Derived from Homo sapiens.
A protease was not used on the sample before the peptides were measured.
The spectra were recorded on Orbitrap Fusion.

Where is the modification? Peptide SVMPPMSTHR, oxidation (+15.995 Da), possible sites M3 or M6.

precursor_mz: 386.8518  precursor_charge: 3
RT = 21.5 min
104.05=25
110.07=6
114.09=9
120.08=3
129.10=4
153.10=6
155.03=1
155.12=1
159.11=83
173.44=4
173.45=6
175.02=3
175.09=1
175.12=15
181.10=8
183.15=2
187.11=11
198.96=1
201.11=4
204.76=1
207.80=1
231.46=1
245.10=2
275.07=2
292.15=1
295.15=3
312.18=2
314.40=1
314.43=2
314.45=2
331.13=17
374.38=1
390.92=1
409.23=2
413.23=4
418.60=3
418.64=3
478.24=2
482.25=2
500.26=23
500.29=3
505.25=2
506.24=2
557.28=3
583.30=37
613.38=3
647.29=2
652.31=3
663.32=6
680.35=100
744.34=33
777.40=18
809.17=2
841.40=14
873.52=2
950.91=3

The location is M6: SVMPPM(ox)STHR. The fragment evidence, y5 at 647.29, y6 at 744.34 and y7 at 841.40, agrees with M6 but not with M3.

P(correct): 99%
Marked peaks: M immonium (104.05); H immonium (110.07); a2 (159.11); y1 (175.12); b2 (187.11); internal PM(ox) (245.10); y2-NH3 (295.15); y2 (312.18); y3 (413.23); y4-H2O (482.25); y4 (500.26); y5-CH4SO (583.30); y5 (647.29); y6-CH4SO (680.35); y6 (744.34); y7-CH4SO (777.40); y7 (841.40)